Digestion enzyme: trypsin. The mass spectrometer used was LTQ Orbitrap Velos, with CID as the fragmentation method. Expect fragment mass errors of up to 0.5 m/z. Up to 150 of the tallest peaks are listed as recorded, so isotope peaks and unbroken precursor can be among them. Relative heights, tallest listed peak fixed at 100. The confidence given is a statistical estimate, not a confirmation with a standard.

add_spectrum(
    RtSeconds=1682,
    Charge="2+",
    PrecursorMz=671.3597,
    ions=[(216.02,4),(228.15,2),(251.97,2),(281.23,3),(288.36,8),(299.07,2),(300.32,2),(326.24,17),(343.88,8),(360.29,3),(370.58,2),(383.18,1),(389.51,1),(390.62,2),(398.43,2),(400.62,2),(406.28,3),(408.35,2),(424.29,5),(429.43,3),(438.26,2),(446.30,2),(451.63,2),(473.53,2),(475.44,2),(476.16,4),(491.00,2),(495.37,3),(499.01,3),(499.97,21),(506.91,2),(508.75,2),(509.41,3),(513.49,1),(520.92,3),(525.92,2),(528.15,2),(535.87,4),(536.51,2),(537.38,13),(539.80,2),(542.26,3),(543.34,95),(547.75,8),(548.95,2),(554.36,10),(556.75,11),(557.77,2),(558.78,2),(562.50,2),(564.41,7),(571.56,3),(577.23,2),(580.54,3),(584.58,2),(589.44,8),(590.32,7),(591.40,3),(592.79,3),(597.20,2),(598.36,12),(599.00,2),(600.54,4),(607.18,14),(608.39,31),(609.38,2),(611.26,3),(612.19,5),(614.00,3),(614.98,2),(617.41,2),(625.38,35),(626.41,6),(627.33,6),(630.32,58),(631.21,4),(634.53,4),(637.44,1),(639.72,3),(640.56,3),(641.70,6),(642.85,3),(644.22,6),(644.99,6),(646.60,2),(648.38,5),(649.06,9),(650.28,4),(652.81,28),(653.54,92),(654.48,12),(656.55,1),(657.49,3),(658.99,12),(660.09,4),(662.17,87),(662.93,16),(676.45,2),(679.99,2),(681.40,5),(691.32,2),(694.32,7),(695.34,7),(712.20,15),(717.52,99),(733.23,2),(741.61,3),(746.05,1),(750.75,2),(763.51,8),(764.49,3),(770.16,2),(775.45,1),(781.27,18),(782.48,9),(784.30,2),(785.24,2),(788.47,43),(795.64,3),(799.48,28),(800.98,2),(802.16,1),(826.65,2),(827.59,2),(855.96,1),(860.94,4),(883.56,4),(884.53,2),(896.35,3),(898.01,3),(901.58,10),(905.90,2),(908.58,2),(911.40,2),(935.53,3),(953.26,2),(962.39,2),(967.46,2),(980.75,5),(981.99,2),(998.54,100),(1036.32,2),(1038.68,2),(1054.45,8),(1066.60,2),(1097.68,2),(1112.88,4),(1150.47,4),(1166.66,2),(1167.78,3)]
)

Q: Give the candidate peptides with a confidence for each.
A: GATNPLASSPGTIR (0.99)

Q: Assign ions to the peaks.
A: 998.54: y_10 | 717.52: y_7 | 543.34: y_5 | 662.17: parent-18(2+) | 630.32: y_6 | 788.47: y_8 | 625.38: b_7 | 608.39: b_7-17 | 799.48: b_9 | 499.97: y_10(2+) | 326.24: b_4-18 | 537.38: b_6-17 | 598.36: y_12-18(2+) | 556.75: y_11(2+) | 901.58: y_9 | 554.36: b_6 | 288.36: y_2 | 694.32: b_8-18 | 626.41: b_7 M+1 | 424.29: b_5-17 | 883.56: y_9-18 | 631.21: y_6 M+1 | 935.53: b_11-18 | 1167.78: b_13 | 609.38: b_7-17 M+1